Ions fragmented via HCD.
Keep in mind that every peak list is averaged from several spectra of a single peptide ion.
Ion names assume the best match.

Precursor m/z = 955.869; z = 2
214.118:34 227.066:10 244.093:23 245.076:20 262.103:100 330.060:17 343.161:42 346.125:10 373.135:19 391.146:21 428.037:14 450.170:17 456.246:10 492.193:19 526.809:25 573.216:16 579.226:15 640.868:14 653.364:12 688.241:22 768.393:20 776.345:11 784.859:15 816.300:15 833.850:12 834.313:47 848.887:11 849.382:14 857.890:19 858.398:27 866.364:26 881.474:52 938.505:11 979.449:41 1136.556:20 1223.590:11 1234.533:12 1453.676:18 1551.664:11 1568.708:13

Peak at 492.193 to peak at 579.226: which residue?
Gap of 87.033 observed, consistent with residue mass 87.032 for serine (S).

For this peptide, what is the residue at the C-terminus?
Residue: glutamine (Q).

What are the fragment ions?
m/z 262.103: y_2
m/z 391.146: y_3
m/z 492.193: y_4
m/z 579.226: y_5
m/z 214.118: b_2
m/z 343.161: b_3
m/z 456.246: b_4
m/z 866.364: b_7
m/z 979.449: b_8
m/z 244.093: y_2-H2O
m/z 245.076: y_2-NH3
m/z 373.135: y_3-H2O
m/z 834.313: y_8-H3PO4
m/z 653.364: b_6-H3PO4
m/z 768.393: b_7-H3PO4
m/z 881.474: b_8-H3PO4
m/z 1234.533: b_11-H3PO4
m/z 1551.664: b_14-H3PO4
m/z 833.850: b_15-H3PO4++
m/z 346.125: internal TED

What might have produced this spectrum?
1) VNELS(ph)KDIGS(ph)ESTEDQ (98%)